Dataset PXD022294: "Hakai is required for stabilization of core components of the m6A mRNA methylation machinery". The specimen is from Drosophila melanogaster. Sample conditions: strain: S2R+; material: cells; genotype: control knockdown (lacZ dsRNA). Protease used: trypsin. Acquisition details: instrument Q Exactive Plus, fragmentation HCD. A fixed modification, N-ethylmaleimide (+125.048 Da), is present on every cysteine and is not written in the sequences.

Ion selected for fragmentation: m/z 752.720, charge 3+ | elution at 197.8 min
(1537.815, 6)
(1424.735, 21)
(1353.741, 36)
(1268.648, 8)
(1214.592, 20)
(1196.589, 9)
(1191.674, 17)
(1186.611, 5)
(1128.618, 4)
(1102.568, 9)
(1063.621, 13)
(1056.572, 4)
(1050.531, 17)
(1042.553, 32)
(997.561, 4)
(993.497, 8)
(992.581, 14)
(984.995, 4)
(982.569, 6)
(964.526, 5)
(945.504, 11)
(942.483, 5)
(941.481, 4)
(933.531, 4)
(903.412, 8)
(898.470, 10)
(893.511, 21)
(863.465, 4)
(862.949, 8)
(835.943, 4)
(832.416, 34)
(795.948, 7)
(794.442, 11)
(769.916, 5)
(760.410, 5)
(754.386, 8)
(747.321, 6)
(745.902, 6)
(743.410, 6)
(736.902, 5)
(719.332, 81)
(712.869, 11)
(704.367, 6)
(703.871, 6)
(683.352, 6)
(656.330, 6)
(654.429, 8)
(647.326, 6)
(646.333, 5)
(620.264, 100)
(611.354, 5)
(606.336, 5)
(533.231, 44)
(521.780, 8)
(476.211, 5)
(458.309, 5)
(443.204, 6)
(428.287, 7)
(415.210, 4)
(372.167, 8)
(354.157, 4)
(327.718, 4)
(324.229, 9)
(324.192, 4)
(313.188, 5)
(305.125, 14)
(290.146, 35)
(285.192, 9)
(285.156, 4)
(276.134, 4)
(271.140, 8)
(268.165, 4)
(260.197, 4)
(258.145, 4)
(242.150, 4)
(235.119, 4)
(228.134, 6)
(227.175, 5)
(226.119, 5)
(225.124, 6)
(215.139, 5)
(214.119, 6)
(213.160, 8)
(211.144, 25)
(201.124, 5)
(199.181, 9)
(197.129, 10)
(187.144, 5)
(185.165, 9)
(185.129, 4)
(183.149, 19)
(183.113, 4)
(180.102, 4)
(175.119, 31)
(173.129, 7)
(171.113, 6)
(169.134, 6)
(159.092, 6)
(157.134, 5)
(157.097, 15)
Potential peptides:
- GVNW[Trp->Kynurenin]ASFHPTLPLIVSGADDR (confidence 90%)
Mods: oxidation to kynurenine on W4; Elemental formula: C101H154N28O31; Intensity explained: 69%; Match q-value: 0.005; Protein match: Coatomer subunit alpha (alphaCOP, Q9W0B8); Precursor neutral mass: 2255.138 Da; Residues whose order the peaks leave open: G1-V2, S6-F7, P9-L11, A18-D19
Peaks accounted for:
* 620.264 = y6
* 719.332 = y7
* 533.231 = y5
* 1353.741 = y13
* 290.146 = y2
* 832.416 = y8
* 1042.553 = y10
* 175.119 = y1
* 211.144 = int. LP
* 1424.735 = b13
* 1214.592 = b11
* 183.149 = int. LP-CO
* 1050.531 = y19 2+
* 157.097 = b2
* 305.125 = int. NW[Trp->Kynurenin]
* 945.504 = y9
* 712.869 = b13 2+
* 898.470 = y17 2+
* 197.129 = int. TL-H2O
* 324.229 = int. LPL
* 185.165 = int. IV-CO
* 1196.589 = b11-H2O
* 199.181 = int. LI-CO
* 903.412 = b8
* 213.160 = int. IV
* 521.780 = y10 2+
* 271.140 = b3
* 372.167 = int. SFH
* 862.949 = y16 2+
* 647.326 = b12-H2O 2+
* 656.330 = b12 2+
* 704.367 = b13-H2O 2+ isotope
* 745.902 = y14 2+
* 159.092 = W immonium
* 703.871 = b13-H2O 2+
* 214.119 = int. VN
* 443.204 = b4-H2O
* 1537.815 = b14
* 187.144 = int. TL-CO
* 227.175 = int. LI
* 760.410 = b14-H2O 2+
* 215.139 = int. TL
* 476.211 = y4
* 736.902 = y14-H2O 2+
* 984.995 = y18-NH3 2+
* 235.119 = int. HP
* 354.157 = int. SFH-H2O